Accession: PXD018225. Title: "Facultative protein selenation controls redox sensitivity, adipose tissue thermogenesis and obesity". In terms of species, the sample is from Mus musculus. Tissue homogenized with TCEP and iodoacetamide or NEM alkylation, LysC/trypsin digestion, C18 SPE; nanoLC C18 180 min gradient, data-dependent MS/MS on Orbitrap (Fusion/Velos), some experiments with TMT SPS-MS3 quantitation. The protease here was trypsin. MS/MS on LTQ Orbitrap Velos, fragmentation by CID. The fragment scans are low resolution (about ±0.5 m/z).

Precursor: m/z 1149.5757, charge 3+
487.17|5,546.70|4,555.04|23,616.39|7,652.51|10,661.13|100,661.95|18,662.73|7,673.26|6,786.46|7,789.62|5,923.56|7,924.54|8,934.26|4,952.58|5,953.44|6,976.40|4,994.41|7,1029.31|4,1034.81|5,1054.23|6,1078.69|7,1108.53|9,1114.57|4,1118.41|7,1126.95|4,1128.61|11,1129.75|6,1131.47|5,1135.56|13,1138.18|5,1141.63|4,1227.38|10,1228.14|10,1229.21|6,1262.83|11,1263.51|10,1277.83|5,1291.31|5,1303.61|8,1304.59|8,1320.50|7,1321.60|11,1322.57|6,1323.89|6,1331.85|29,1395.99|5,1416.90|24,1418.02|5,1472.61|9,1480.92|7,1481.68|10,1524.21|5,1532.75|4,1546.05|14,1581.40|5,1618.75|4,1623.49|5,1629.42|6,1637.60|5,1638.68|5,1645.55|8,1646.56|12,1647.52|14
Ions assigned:
| m/z | ion |
|---|---|
| 952.58 | y(7) |
| 1108.53 | y(8) |
| 555.04 | y(8)++ |
| 661.13 | y(10)++ |
| 1227.38 | y(21)++ |
| 1262.83 | y(22)++ |
| 487.17 | b(2) |
| 616.39 | b(3) |
| 673.26 | b(4) |
| 786.46 | b(5) |
| 923.56 | b(6) |
| 994.41 | b(7) |
| 1303.61 | y(10)-NH3 |
| 1135.56 | b(9)-NH3 |
| 1304.59 | y(10)-NH3 13C |
Top candidate: [+229.1629]-QEEGLHAGTMLTTLTAQDPDRYMQQNIR
Certainty: 90%
Modifications: a TMT 6/10/11-plex tag on the N-terminus; Theoretical neutral mass: 3445.6921 Da; Explained intensity: 37%; Cleavages seen: 9 of 27; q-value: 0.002; From protein: Cadherin-2 (Cdh2, P15116); Species: Mus musculus; Precursor neutral mass: 3445.705 Da; Order not fixed by the main ion series: Q1-E2, G8-D18, P19-D20, Y22-R28